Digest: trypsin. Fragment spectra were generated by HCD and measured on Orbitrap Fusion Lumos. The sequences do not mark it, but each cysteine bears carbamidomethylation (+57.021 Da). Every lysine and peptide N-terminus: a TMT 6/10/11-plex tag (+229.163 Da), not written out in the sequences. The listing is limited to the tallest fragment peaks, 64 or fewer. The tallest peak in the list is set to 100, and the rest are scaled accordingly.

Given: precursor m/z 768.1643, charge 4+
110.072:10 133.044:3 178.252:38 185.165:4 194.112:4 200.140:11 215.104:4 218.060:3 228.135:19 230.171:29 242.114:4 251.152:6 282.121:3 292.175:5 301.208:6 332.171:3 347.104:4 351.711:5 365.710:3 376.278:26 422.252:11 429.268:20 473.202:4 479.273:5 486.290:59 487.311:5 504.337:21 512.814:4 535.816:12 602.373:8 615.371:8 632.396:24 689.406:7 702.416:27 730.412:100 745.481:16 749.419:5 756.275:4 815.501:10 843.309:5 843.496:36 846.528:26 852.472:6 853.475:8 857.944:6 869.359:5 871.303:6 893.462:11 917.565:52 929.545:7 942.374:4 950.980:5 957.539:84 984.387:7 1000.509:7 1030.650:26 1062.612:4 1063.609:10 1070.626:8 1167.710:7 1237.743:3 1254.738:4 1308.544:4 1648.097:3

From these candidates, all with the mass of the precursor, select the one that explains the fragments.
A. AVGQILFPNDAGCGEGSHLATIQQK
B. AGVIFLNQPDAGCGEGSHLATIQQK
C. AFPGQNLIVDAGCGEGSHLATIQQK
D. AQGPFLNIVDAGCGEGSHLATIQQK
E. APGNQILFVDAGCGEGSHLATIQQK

Candidate D: AQGPFLNIVDAGCGEGSHLATIQQK. Number of matched b and y ions: 14 for A, 14 for B, 18 for C, 21 for D and 16 for E.

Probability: 99%
What each peak is: [(110.072, "immonium H"), (133.044, "immonium C(cam)"), (200.140, "internal LN-CO"), (215.104, "internal VD"), (218.060, "internal GC"), (228.135, "internal LN"), (230.171, "whole tag"), (251.152, "internal HL"), (282.121, "internal GSH"), (301.208, "b1"), (347.104, "internal CGE"), (376.278, "y1"), (429.268, "b2"), (486.290, "b3"), (487.311, "y2-NH3"), (504.337, "y2"), (615.371, "y3-NH3"), (632.396, "y3"), (702.416, "a5"), (730.412, "b5"), (745.481, "y4"), (749.419, "y12++"), (815.501, "a6"), (843.496, "b6"), (846.528, "y5"), (857.944, "y14++"), (893.462, "y15++"), (917.565, "y6"), (929.545, "a7"), (950.980, "y16++"), (957.539, "b7"), (1000.509, "y17++"), (1030.650, "y7"), (1070.626, "b8"), (1167.710, "y8"), (1254.738, "y9")]